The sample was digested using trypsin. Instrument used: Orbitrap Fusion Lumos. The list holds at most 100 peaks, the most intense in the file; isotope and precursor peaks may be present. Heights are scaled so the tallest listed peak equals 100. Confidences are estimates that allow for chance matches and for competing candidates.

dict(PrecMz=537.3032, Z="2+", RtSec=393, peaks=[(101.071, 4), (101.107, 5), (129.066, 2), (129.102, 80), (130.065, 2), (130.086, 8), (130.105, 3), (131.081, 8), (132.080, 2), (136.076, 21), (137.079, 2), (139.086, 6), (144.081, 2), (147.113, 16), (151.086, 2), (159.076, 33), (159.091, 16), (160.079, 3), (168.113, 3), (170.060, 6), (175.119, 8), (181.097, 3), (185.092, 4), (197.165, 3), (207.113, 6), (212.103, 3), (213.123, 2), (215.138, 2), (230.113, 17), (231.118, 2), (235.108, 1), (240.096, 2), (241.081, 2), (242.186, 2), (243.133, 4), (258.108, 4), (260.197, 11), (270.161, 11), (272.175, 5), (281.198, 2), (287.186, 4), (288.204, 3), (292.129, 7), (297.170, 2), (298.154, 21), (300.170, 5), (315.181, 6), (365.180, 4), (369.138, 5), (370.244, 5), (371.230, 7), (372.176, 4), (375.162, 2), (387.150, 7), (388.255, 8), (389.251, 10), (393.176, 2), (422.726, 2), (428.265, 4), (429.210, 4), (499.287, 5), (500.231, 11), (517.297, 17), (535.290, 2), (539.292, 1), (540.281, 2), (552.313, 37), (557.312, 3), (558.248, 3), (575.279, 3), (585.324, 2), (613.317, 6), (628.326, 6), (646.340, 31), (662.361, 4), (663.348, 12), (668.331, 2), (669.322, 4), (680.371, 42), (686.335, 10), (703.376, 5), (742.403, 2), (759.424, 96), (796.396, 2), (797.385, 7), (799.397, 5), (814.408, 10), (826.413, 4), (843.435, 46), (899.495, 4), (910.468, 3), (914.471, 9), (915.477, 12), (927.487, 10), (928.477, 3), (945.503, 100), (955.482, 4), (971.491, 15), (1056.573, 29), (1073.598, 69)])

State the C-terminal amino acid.
Lysine [K].

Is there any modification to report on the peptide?
None to report.

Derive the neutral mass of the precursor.
The neutral mass is 1072.592 Da, from (m/z − 1.00728) × 2.

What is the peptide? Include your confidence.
{"KWLEEQLK": 0.99}

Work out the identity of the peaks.
imm(Q) at 101.071, a_1+ at 101.107, y_1-H2O+ at 129.102, y_1-NH3+ at 130.086, y_1-H2O+ isotope at 130.105, y_1+ at 147.113, imm(W) at 159.091, y_2-H2O+ at 242.186, y_2+ at 260.197, a_2+ at 287.186, b_2-H2O+ at 297.170, b_2-NH3+ at 298.154, b_2+ at 315.181, internal EEQ-H2O at 369.138, y_3-H2O+ at 370.244, y_3-NH3+ at 371.230, internal LEE at 372.176, internal EEQ at 387.150, y_3+ at 388.255, b_3+ at 428.265, internal WLE at 429.210, y_4-H2O+ at 499.287, internal LEEQ at 500.231, y_4+ at 517.297, b_4-H2O+ at 539.292, b_4-NH3+ at 540.281, b_4+ at 557.312, y_5-H2O+ at 628.326, y_5+ at 646.340, b_5-NH3+ at 669.322, y_6-NH3+ at 742.403, y_6+ at 759.424, b_6-H2O+ at 796.396, b_6-NH3+ at 797.385, b_6+ at 814.408, a_7+ at 899.495, b_7-NH3+ at 910.468, b_7+ at 927.487, y_7-NH3+ at 928.477, y_7+ at 945.503, parent+ at 1073.598
Probably mixed in: TGAYQYTIR, 2+, precursor 536.78. Ions: b_2+ at 159.076, y_1+ at 175.119, b_3+ at 230.113, y_2+ at 288.204, y_3+ at 389.251, b_4+ at 393.176, y_4+ at 552.313, y_5+ at 680.371, y_6+ at 843.435, y_7+ at 914.471, y_8+ at 971.491